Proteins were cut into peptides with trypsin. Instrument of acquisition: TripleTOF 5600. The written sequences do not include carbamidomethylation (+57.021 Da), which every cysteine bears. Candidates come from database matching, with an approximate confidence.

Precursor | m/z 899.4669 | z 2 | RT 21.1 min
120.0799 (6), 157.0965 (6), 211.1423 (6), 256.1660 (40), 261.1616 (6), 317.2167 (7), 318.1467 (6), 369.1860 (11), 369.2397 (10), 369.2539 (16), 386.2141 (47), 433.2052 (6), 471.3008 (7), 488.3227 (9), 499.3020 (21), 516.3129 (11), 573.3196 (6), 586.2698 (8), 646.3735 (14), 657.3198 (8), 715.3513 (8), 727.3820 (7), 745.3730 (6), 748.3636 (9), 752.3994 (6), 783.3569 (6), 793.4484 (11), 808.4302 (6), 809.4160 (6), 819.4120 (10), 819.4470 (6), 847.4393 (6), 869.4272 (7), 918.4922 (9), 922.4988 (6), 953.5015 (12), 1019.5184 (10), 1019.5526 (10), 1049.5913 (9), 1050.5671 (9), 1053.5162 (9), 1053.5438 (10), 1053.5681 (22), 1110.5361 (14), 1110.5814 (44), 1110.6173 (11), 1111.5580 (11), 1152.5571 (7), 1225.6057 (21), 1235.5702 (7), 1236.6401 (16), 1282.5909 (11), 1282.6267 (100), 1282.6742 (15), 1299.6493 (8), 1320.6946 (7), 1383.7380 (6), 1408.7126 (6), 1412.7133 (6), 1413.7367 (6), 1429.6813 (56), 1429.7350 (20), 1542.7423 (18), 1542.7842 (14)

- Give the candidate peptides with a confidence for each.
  {"GVVLFGDGPYFFLPNR": "near certain"}

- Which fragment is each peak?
  y3 386.2141, y4 499.3020, y5 646.3735, y6 793.4484, y8 1053.5438, y9 1110.5814, y10 1225.6057, y11 1282.6267, y12 1429.6813, y12++ 715.3513, y13 1542.7842, b2 157.0965, b3 256.1660, b4 369.2539, b5 516.3129, b11 1152.5571, b12 1299.6493, b13 1412.7133, y3-NH3 369.1860, b8-H2O 727.3820, a5 488.3227, int LF 261.1616, int GPY 318.1467, Imm-F 120.0799

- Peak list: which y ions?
  y3, y4, y5, y6, y8, y9, y10, y11, y12 and y13.

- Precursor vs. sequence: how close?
  Error -3.2 ppm vs. calculated m/z 899.4698.

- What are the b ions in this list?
  b2, b3, b4, b5, b11, b12 and b13.